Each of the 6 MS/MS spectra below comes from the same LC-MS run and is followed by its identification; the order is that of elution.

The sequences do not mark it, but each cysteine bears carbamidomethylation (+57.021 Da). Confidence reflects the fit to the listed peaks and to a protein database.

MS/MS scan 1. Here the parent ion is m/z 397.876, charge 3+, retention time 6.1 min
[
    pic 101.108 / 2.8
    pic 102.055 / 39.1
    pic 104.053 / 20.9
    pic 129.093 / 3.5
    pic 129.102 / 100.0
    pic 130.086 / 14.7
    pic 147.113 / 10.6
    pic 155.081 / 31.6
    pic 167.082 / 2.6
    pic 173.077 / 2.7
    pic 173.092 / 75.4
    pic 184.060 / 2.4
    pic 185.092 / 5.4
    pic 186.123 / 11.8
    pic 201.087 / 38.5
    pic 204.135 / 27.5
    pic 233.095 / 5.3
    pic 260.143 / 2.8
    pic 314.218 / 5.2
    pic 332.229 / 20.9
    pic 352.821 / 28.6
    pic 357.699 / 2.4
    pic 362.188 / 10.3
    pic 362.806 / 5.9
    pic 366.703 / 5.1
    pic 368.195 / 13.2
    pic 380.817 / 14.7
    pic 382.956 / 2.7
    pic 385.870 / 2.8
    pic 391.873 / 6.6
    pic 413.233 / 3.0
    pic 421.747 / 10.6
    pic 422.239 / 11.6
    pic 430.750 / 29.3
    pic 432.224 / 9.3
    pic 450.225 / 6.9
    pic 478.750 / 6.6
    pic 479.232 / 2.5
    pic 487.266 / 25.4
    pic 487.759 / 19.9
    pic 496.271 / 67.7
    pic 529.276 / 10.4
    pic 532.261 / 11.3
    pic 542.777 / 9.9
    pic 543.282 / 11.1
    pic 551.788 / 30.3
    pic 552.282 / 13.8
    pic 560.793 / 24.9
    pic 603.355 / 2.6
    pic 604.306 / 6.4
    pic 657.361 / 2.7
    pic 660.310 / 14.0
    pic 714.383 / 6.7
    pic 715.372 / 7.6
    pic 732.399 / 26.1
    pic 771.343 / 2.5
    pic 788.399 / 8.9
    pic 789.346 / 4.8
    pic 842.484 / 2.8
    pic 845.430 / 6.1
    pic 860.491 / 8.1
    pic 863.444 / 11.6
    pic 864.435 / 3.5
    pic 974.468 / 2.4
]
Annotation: 147.113 is y1, 204.135 is y2, 332.229 is y3, 603.355 is y5, 732.399 is y6, 366.703 is y6 2+, 860.491 is y7, 430.750 is y7 2+, 496.271 is y8 2+, 560.793 is y9 2+, 201.087 is b2, 129.102 is y1-H2O, 130.086 is y1-NH3, 186.123 is y2-H2O, 314.218 is y3-H2O, 714.383 is y6-H2O, 715.372 is y6-NH3, 357.699 is y6-H2O 2+, 842.484 is y7-H2O, 421.747 is y7-H2O 2+, 422.239 is y7-NH3 2+, 487.266 is y8-H2O 2+, 487.759 is y8-NH3 2+, 551.788 is y9-H2O 2+, 552.282 is y9-NH3 2+, 173.092 is a2, 391.873 is parent-H2O 3+, 260.143 is int. MK, 529.276 is int. KERD, 101.108 is imm. K, 102.055 is imm. E, 104.053 is imm. M
Peptide: AEMKERDKGK (almost certain, 99%)
PTMs: none
Theoretical neutral mass: 1190.6078 Da
Bond coverage: 8 of 9
Neutral mass: 1190.606 Da
Order not fixed by the main ion series: R6-D7

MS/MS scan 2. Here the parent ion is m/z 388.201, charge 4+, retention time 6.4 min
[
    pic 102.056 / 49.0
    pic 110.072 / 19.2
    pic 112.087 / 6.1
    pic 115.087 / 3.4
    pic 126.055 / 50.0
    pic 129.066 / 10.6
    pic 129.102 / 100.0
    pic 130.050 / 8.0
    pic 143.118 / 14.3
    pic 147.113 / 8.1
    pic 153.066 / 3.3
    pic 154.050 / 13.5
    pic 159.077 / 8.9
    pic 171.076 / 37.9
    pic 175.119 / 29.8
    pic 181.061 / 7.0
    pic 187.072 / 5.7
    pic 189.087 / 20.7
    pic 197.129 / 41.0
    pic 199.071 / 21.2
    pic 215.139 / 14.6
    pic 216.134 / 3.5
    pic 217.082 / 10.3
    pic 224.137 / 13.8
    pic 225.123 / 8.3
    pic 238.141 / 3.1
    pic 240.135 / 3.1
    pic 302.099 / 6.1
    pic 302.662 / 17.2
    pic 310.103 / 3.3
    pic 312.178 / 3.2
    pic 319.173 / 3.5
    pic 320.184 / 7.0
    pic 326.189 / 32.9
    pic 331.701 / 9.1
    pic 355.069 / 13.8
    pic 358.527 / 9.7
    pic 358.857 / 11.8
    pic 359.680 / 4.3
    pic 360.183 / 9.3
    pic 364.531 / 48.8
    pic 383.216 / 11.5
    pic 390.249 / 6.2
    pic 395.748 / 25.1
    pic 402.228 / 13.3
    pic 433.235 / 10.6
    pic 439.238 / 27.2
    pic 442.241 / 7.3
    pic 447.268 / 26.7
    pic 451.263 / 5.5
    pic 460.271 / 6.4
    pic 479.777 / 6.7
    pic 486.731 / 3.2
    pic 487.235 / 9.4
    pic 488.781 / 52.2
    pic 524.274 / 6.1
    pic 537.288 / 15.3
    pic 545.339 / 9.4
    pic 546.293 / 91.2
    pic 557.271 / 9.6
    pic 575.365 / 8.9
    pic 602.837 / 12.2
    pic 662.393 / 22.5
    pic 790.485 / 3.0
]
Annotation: 175.119 is y1, 390.249 is y3, 447.268 is y4, 224.137 is y4 2+, 575.365 is y5, 662.393 is y6, 331.701 is y6 2+, 790.485 is y7, 395.748 is y7 2+, 460.271 is y8 2+, 488.781 is y9 2+, 326.189 is y9 3+, 546.293 is y10 2+, 364.531 is y10 3+, 602.837 is y11 2+, 402.228 is y11 3+, 217.082 is b2, 451.263 is y8-H2O 2+, 479.777 is y9-H2O 2+, 537.288 is y10-H2O 2+, 199.071 is b2-H2O, 102.056 is a1, 189.087 is a2, 159.077 is int. GE-CO, 187.072 is int. GE, 216.134 is int. KS, 302.099 is int. N(+0.98)GE, 112.087 is imm. R-NH3
Peptide: ESEIN(+0.98)GEKSKGSKR (almost certain, 99%)
PTMs: deamidation on N5
Theoretical neutral mass: 1548.7744 Da
Bond coverage: 11 of 13
Neutral mass: 1548.775 Da
Order not fixed by the main ion series: E1-S2, S12-K13

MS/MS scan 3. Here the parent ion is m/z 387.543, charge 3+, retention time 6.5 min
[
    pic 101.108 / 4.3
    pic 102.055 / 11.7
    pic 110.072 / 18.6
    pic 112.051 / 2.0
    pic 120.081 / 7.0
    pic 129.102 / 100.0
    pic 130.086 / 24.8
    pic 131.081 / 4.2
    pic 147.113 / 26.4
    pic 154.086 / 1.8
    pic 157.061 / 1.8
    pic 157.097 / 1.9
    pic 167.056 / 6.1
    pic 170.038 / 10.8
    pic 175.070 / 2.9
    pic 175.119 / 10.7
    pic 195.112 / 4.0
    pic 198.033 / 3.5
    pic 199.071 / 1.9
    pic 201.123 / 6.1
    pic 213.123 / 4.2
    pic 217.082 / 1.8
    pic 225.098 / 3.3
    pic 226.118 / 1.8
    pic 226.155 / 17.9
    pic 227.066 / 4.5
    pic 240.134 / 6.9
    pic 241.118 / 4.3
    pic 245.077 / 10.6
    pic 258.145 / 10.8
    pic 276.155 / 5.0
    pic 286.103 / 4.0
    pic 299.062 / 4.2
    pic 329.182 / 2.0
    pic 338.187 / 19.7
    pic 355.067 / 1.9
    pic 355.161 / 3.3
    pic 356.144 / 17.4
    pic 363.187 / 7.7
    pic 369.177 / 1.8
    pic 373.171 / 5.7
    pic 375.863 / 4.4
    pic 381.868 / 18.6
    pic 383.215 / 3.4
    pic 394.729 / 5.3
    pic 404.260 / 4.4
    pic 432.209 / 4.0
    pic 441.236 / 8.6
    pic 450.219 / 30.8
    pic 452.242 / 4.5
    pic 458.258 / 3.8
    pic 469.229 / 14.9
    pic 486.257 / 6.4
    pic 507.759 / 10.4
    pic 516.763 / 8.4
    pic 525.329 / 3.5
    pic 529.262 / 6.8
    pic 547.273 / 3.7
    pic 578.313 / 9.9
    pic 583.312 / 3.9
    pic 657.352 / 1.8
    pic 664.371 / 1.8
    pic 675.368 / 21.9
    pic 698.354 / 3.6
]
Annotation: 147.113 is y1, 276.155 is y2, 363.187 is y3, 450.219 is y4, 578.313 is y5, 675.368 is y6, 338.187 is y6 2+, 394.729 is y7 2+, 452.242 is y8 2+, 516.763 is y9 2+, 258.145 is b2, 373.171 is b3, 486.257 is b4, 583.312 is b5, 507.759 is b9 2+, 129.102 is y1-H2O, 130.086 is y1-NH3, 432.209 is y4-H2O, 657.352 is y6-H2O, 329.182 is y6-H2O 2+, 240.134 is b2-H2O, 241.118 is b2-NH3, 355.161 is b3-H2O, 356.144 is b3-NH3, 469.229 is b4-NH3, 101.108 is a1, 458.258 is a4, 381.868 is parent-NH3 3+, 157.061 is int. SS-H2O, 175.070 is int. SS, 199.071 is int. SE-H2O, 217.082 is int. SE, 226.155 is int. PK, 227.066 is int. ED-H2O, 245.077 is int. ED, 529.262 is int. PKSSE, 102.055 is imm. E
Peptide: KEDLPKSSEK (almost certain, 99%)
PTMs: none
Theoretical neutral mass: 1159.6085 Da
Bond coverage: 9 of 9
Neutral mass: 1159.607 Da
Order not fixed by the main ion series: none

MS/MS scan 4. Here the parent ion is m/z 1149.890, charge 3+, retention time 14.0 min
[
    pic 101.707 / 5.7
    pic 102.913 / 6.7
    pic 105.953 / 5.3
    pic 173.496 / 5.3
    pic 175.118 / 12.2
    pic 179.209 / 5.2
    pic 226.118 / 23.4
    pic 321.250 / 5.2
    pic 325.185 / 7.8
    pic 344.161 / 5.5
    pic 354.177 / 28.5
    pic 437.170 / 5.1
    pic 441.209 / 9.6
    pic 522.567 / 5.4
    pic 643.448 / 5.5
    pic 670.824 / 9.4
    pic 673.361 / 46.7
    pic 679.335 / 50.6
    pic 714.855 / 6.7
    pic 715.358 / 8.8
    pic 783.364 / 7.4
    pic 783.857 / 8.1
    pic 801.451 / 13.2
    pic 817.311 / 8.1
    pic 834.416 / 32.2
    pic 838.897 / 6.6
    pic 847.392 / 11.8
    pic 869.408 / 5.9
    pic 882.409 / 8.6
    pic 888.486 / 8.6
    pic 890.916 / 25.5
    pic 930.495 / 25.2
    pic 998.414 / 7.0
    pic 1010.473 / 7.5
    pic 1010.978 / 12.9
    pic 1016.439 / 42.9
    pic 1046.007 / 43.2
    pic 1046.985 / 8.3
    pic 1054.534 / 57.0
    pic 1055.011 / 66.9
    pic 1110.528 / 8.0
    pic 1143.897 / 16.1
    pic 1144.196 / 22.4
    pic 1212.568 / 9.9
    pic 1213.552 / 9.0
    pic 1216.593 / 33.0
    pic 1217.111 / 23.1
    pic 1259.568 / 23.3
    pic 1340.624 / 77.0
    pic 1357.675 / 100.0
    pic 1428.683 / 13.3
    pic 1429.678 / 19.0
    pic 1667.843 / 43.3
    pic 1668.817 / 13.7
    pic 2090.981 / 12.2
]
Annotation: 175.118 is y1, 673.361 is y6, 801.451 is y7, 930.495 is y8, 1357.675 is y13, 679.335 is y13 2+, 1428.683 is y14, 714.855 is y14 2+, 1667.843 is y17, 834.416 is y17 2+, 1054.534 is y21 2+, 1216.593 is y24 2+, 817.311 is b7, 1016.439 is b9, 1212.568 is b11, 1340.624 is b12, 670.824 is b12 2+, 783.364 is b14 2+, 847.392 is b15 2+, 890.916 is b16 2+, 1010.473 is b19 2+, 2090.981 is b20, 1046.007 is b20 2+, 1259.568 is b25 2+, 869.408 is y18-NH3 2+, 838.897 is b15-NH3 2+, 882.409 is b16-NH3 2+, 1143.897 is parent-H2O 3+, 1144.196 is parent-NH3 3+, 226.118 is int. QP, 325.185 is int. PVQ, 354.177 is int. QPQ, 441.209 is int. PQQS, 715.358 is y14 2+ M+1, 1010.978 is b19 2+ M+1, 1429.678 is y14 M+1
Peptide: (+42.01)-MEEGGRDKAPVQPQQSPAAAPGGTDEKPSGKER (highly likely, 90%)
PTMs: acetylation on the N-terminus
Theoretical neutral mass: 3446.6485 Da
Bond coverage: 13 of 32
Neutral mass: 3446.648 Da
Order not fixed by the main ion series: M1-D7, K8-A9, P10-V11, P13-Q14, P17-A19, P21-D25, P28-E32

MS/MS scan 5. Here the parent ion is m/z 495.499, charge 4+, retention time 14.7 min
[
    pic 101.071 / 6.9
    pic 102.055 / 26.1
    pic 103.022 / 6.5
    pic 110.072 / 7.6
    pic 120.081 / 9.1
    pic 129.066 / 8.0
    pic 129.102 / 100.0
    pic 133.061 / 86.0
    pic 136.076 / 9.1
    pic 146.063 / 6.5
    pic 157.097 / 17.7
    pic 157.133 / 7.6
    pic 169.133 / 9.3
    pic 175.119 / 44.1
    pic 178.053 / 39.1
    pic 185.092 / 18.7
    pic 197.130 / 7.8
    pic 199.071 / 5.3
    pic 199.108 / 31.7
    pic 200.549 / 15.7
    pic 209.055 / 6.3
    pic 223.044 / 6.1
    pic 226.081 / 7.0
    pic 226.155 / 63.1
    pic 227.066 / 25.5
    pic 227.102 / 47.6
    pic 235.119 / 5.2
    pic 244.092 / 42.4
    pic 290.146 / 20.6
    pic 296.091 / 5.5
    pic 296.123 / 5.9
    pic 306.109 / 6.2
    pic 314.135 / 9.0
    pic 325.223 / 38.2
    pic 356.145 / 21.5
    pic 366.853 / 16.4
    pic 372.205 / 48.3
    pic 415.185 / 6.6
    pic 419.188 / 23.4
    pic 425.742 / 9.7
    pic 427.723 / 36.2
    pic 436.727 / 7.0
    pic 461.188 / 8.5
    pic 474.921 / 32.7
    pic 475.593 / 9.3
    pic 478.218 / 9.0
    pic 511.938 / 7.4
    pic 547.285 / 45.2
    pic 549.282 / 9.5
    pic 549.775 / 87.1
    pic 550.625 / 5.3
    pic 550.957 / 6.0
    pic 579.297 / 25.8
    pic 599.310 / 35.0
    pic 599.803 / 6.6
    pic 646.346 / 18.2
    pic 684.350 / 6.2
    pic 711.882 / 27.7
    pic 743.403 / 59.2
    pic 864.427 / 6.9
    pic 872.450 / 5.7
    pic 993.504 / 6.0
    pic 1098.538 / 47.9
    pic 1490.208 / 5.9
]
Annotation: 175.119 is y1, 290.146 is y2, 419.188 is y3, 547.285 is y4, 646.346 is y5, 743.403 is y6, 372.205 is y6 2+, 872.450 is y7, 436.727 is y7 2+, 1098.538 is y9, 549.775 is y9 2+, 366.853 is y9 3+, 599.310 is y10 2+, 711.882 is y12 2+, 474.921 is y12 3+, 579.297 is y15 3+, 244.092 is b2, 427.723 is y7-H2O 2+, 226.081 is b2-H2O, 227.066 is b2-NH3, 157.097 is int. SP-CO, 169.133 is int. VP-CO, 185.092 is int. SP, 197.130 is int. VP, 199.108 is int. PE-CO, 226.155 is int. PK, 227.102 is int. PE, 296.123 is int. SPE-H2O, 314.135 is int. SPE, 325.223 is int. PKV, 356.145 is int. PEQ(+0.98), 101.071 is imm. Q, 102.055 is imm. E
Peptide: DQSPEPKVPEQ(+0.98)PVKEDR (almost certain, 99%)
PTMs: deamidation on Q11
Theoretical neutral mass: 1977.9643 Da
Bond coverage: 11 of 16
Neutral mass: 1977.967 Da
Order not fixed by the main ion series: D1-Q2, S3-E5, P6-K7, P9-E10

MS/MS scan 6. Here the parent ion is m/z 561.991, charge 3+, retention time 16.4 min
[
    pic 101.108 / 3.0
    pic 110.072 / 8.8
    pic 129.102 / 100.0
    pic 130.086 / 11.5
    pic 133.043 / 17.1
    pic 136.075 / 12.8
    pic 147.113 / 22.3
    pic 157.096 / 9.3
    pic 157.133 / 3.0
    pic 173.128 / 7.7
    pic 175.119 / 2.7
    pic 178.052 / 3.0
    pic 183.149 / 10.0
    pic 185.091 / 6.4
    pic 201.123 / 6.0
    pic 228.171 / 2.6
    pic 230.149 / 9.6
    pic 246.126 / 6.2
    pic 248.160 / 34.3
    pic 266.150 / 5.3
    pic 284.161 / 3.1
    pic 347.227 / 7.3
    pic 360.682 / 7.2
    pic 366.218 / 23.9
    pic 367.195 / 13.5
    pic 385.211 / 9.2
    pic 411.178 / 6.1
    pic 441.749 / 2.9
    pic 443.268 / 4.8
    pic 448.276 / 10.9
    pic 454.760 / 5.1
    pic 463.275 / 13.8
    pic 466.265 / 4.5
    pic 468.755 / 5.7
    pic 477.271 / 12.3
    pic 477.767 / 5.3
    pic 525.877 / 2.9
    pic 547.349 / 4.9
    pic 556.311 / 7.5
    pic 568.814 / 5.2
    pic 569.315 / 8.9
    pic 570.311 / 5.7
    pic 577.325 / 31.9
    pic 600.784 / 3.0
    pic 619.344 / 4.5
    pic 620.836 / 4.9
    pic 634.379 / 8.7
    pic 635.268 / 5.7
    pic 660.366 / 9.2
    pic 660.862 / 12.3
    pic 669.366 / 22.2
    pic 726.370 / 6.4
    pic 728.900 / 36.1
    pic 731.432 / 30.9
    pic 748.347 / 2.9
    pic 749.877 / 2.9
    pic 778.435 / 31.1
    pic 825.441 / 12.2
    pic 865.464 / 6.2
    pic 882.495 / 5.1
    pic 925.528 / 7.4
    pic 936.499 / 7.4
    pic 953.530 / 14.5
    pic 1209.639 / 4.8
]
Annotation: 147.113 is y1, 248.160 is y2, 347.227 is y3, 448.276 is y4, 547.349 is y5, 634.379 is y6, 731.432 is y7, 366.218 is y7 2+, 728.900 is y14 2+, 778.435 is y15 2+, 228.171 is b2, 882.495 is b8, 441.749 is b8 2+, 953.530 is b9, 477.271 is b9 2+, 569.315 is b11 2+, 669.366 is b13 2+, 129.102 is y1-H2O, 130.086 is y1-NH3, 230.149 is y2-H2O, 865.464 is b8-NH3, 936.499 is b9-NH3, 468.755 is b9-NH3 2+, 660.366 is b13-H2O 2+, 660.862 is b13-NH3 2+, 101.108 is a1, 556.311 is parent-NH3 3+, 157.096 is int. PS-CO, 173.128 is int. VT-CO, 185.091 is int. PS, 201.123 is int. VT, 266.150 is int. PSV-H2O, 284.161 is int. PSV, 385.211 is int. PSVT, 133.043 is imm. C(cam)
Peptide: KVLRAPCGAPSVTVTK (almost certain, 99%)
PTMs: only the fixed ones
Theoretical neutral mass: 1682.9502 Da
Bond coverage: 10 of 15
Neutral mass: 1682.951 Da
Order not fixed by the main ion series: L3-G8

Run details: Sampled organism(s): Homo sapiens. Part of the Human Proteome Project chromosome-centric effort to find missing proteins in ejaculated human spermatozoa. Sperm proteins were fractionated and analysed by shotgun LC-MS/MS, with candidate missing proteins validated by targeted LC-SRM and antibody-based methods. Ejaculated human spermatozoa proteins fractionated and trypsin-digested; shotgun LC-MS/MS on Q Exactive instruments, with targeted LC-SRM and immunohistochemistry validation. Digestion protease: trypsin. Fragmented using HCD.